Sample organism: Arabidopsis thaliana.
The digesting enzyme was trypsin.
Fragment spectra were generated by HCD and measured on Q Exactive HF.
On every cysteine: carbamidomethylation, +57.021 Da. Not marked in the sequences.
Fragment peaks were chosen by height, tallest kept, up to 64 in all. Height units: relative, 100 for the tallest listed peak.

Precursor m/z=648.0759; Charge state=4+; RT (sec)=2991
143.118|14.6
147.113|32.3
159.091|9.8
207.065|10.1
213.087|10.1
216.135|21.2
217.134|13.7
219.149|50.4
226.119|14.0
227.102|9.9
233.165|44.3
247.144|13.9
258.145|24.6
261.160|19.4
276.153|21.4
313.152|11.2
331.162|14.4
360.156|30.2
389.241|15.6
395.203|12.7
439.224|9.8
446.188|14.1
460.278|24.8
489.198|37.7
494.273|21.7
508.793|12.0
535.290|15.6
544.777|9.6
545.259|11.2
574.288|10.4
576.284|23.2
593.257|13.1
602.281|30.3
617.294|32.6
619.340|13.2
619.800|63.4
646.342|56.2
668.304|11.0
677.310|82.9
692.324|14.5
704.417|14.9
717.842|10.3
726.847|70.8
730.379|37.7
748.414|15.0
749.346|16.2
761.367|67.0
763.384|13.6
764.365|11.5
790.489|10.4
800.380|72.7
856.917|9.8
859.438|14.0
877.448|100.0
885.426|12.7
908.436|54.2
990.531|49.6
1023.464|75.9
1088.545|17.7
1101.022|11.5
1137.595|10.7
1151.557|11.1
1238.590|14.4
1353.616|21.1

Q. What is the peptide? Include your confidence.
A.
- LFKPFDELFVDSKDFN(+0.98)GEALEK (0.99)

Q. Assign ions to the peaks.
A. y1 147.113 | y2 276.153 | y3 389.241 | y4 460.278 | y6 646.342 | y7 761.367 | y8 908.436 | y9 1023.464 | y10 1151.557 | y10++ 576.284 | y11 1238.590 | y11++ 619.800 | y12 1353.616 | y12++ 677.310 | y13++ 726.847 | y14++ 800.380 | y15++ 856.917 | b2 261.160 | b7 877.448 | b7++ 439.224 | b8 990.531 | b9 1137.595 | b19++ 1101.022 | y2-H2O 258.145 | y12-H2O++ 668.304 | y13-H2O++ 717.842 | b7-H2O 859.438 | a2 233.165 | internal SK 216.135 | internal FV-CO 219.149 | internal FV 247.144 | internal DSK-H2O 313.152 | internal DSK 331.162 | internal PFD 360.156 | internal DSKD 446.188 | internal PFDE 489.198 | internal PFDEL 602.281 | internal PFDELF 749.346

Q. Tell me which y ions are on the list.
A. y1, y2, y3, y4, y6, y7, y8, y9, y10, y11, y12, y13, y14 and y15.

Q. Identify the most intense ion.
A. The signal at m/z 877.448 is annotated b7: the first 7 residues (LFKPFDE), charge 1+.

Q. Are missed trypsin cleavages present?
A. After K13; 1 in total.